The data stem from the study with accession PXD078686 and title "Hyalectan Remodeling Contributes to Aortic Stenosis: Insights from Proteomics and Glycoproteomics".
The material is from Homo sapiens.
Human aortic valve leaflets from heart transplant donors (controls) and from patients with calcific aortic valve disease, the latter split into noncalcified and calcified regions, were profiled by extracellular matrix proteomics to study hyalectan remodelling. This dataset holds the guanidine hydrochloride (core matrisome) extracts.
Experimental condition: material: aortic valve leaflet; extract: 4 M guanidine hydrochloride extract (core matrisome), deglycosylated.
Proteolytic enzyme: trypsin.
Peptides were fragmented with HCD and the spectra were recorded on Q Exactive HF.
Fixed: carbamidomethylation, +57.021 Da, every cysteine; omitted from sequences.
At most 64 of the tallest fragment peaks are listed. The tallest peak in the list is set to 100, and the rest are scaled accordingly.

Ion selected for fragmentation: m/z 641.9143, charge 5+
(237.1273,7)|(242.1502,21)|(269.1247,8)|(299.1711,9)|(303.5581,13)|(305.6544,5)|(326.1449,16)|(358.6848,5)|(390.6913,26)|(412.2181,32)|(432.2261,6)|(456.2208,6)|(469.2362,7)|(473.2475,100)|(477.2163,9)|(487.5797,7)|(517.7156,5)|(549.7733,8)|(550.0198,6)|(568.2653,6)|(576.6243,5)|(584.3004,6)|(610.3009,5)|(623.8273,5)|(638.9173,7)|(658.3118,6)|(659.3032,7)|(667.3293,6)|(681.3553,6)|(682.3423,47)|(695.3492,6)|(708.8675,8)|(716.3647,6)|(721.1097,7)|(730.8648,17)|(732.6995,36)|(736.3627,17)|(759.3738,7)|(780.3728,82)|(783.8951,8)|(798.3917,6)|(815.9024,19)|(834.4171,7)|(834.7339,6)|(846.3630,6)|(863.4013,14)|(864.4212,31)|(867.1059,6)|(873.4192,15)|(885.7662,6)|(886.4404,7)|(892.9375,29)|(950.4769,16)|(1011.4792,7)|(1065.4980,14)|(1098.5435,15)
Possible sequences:
* GPNGPQGPTGFP(ox)GP(ox)KGPP(ox)GPP(ox)GKDGLP(ox)GHP(ox)GQR (70%)
Measured neutral mass: 3204.535 Da
Assignments:
237.13 → y4^2
242.15 → int(P(ox)K)
269.12 → b3
299.17 → int(GP(ox)K)
305.65 → y5^2
326.14 → b4
390.69 → y7^2
412.22 → int(P(ox)GP(ox)K)
456.22 → y4-NH3
473.25 → y4
487.58 → y14^3
576.62 → y17^3
584.30 → int(P(ox)GKDGL)
610.30 → y5
667.33 → y6
682.34 → y13^2
730.86 → y14^2
732.70 → y22^3
759.37 → y15^2
780.37 → y7
815.90 → y16^2
834.42 → y25^3
846.36 → b10-NH3
863.40 → b10
864.42 → y17^2
873.42 → b19^2
885.77 → y27^3
892.94 → y18^2
950.48 → y9
1065.50 → y10
1098.54 → y22^2